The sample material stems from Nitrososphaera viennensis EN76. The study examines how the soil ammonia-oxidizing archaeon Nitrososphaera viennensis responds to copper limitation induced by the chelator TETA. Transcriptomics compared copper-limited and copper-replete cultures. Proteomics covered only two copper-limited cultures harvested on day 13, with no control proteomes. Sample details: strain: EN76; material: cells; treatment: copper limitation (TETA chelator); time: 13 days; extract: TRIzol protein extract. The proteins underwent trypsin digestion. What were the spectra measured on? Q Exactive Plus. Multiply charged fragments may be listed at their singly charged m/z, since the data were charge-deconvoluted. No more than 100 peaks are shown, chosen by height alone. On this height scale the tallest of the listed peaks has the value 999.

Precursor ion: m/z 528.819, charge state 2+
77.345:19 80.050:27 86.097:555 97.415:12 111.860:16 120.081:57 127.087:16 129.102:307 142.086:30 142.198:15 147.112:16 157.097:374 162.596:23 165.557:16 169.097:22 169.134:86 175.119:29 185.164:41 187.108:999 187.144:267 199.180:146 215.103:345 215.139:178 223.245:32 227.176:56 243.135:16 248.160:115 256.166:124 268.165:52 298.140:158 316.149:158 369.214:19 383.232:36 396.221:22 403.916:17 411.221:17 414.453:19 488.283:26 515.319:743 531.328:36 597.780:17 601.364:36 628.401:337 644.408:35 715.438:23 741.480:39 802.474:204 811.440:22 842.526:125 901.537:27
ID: DVTIIPGITK
Conf.: near certain
Mods: none | Calculated mass: 1055.6227 Da | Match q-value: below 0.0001 | From protein: Nickel pincer cofactor biosynthesis protein LarC (NVIE_013770, A0A060HR12) | Organism: Nitrososphaera viennensis | Observed mass: 1055.623 Da | Order not fixed by the main ion series: D1-V2, P6-I8
Identified fragments:
ion	m/z
a2	187.108
y5	515.319
imm L/I	86.097
b2	215.103
y6	628.401
y1-H2O	129.102
TI-CO internal	187.144
TI internal	215.139
b3-H2O	298.140
b3	316.149
II-CO internal	199.180
y8	842.526
y2	248.160
II internal	227.176
IPG internal	268.165
y7	741.480
PGIT internal	369.214
b4-H2O	411.221
y1	147.112